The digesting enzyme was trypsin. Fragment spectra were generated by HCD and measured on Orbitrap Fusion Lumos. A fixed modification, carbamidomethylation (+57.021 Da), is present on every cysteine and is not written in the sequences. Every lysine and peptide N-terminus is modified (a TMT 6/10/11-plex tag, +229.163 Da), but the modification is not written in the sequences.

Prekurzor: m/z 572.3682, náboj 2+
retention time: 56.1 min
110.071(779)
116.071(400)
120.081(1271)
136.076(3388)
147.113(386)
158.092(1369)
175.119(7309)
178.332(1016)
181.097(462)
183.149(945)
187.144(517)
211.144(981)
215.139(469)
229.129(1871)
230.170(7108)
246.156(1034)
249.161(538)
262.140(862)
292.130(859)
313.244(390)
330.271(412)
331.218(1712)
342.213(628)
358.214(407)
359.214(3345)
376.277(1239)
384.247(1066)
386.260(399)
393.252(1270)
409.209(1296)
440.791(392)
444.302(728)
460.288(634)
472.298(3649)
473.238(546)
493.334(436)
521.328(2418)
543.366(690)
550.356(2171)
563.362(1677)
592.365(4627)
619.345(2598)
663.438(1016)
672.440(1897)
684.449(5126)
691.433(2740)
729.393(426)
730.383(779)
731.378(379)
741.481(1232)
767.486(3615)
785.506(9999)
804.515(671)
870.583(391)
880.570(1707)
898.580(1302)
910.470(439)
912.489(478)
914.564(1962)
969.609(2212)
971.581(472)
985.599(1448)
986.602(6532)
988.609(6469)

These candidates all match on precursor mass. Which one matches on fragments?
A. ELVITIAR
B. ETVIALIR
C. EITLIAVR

Which one? A, ELVITIAR.

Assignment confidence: very high
Explained peaks:
* 158.09 = y1-NH3
* 175.12 = y1
* 187.14 = int IT-CO
* 215.14 = int IT
* 229.13 = y2-NH3
* 230.17 = cleaved tag
* 246.16 = y2
* 331.22 = a1
* 342.21 = y3-NH3
* 359.21 = b1
* 444.30 = a2
* 460.29 = y4
* 472.30 = b2
* 543.37 = a3
* 563.36 = prec-H2O++
* 672.44 = y6
* 684.45 = b4
* 767.49 = b5-H2O
* 870.58 = a6
* 880.57 = b6-H2O
* 898.58 = b6
* 969.61 = b7